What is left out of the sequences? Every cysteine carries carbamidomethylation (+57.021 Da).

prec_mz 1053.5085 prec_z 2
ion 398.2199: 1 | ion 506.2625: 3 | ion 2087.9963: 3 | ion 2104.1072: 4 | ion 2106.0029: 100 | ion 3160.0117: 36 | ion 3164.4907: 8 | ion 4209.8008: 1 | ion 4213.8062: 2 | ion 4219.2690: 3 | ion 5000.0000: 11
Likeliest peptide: HFIVDECDKVLESLDMR (confidence 60%); else another sequence or form (confidence 40%)
Neutral mass: 2105.002 Da
Assigned peaks:
b3: 398.2199
p: 2106.0029

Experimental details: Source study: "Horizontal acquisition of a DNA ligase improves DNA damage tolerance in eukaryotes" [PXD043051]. The biological material was derived from Adineta vaga. The sample: material: whole animal soluble protein extract. The digesting enzyme was trypsin. The instrument was timsTOF Pro.